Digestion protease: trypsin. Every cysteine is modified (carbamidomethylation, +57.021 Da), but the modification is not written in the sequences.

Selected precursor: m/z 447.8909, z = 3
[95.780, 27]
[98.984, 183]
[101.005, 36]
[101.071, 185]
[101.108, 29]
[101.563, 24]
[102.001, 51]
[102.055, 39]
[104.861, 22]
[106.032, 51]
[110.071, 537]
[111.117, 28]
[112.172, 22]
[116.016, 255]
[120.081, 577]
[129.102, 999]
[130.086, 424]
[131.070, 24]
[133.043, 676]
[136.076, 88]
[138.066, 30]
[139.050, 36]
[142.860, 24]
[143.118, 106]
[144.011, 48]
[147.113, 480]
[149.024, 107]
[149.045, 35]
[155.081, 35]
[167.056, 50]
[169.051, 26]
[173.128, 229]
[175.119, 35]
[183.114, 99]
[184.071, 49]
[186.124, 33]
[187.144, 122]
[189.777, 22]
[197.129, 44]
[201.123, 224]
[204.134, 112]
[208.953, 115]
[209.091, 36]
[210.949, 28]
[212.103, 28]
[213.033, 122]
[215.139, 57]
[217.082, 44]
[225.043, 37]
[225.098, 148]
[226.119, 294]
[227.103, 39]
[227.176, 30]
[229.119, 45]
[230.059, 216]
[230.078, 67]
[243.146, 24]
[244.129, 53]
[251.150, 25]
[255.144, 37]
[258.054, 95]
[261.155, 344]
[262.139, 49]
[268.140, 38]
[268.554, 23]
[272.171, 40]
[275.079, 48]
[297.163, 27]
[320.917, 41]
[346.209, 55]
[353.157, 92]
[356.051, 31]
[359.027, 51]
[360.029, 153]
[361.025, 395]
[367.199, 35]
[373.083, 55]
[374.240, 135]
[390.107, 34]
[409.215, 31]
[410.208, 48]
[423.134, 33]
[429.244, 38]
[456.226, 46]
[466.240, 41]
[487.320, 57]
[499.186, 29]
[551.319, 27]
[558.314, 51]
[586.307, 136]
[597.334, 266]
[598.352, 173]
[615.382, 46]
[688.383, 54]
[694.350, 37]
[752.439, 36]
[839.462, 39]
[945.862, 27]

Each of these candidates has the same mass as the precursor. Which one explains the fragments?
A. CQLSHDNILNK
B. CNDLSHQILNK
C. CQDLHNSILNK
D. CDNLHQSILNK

CNDLSHQILNK, candidate B.

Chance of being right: 0.99
Fragment annotation:
m/z 101.071: imm(Q)
m/z 101.108: imm(K)
m/z 110.071: imm(H)
m/z 129.102: y1-H2O
m/z 130.086: y1-NH3
m/z 133.043: a1
m/z 147.113: y1
m/z 243.146: y2-H2O
m/z 244.129: y2-NH3
m/z 258.054: b2-NH3
m/z 261.155: y2
m/z 275.079: b2
m/z 353.157: int. SHQ
m/z 373.083: b3-NH3
m/z 374.240: y3
m/z 390.107: b3
m/z 466.240: int. LSHQ
m/z 487.320: y4
m/z 598.352: y5-NH3
m/z 615.382: y5
m/z 752.439: y6
m/z 839.462: y7